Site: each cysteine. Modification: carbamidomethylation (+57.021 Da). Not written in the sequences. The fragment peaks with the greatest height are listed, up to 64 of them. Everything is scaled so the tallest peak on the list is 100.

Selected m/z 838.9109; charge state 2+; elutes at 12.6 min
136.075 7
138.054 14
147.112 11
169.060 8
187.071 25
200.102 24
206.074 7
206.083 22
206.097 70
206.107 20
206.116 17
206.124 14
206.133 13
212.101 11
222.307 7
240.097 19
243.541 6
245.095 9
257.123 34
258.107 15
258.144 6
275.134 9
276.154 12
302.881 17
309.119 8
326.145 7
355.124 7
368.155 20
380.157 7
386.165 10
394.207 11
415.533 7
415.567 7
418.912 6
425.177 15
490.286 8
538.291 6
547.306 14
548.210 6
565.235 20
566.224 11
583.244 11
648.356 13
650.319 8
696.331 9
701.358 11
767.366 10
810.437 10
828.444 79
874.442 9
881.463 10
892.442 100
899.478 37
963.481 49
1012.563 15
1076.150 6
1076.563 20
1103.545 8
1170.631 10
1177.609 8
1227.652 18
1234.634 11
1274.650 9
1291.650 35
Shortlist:
- EGAQGGTIAPM(ox)TGTIEK (confidence 0.98)
Formula: C69H117N19O27S
Precursor error: -0.9 ppm
Backbone bonds with an ion: 13 of 16
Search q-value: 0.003
Source protein: Methylcrotonoyl-CoA carboxylase subunit alpha, mitochondrial (Mccc1, Q99MR8)
Taxon: Mus musculus
Fragment annotation:
y1	147.112
b2-H2O	169.060
b2	187.071
AQ internal	200.102
b3-H2O	240.097
PM(ox) internal	245.095
GAQ internal	257.123
b3	258.107
y2-H2O	258.144
y2	276.154
b4-H2O	368.155
b4	386.165
b5-H2O	425.177
y4	490.286
y5	547.306
b7-H2O	583.244
y6	648.356
b8-H2O	696.331
y14-H2O(2+)	701.358
b9-H2O	767.366
y8-CH4SO	828.444
y8	892.442
y9-CH4SO	899.478
y9	963.481
y10-CH4SO	1012.563
y10	1076.563
y12-CH4SO	1170.631
y11	1177.609
y13-CH4SO	1227.652
y12	1234.634
y13	1291.650

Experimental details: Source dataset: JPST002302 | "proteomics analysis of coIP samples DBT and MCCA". The specimen is from Mus musculus. Conditions of this sample: genotype: wild type; treatment: anti-MCCA antibody pull-down. The protease used was trypsin. Instrument: Q Exactive, HCD.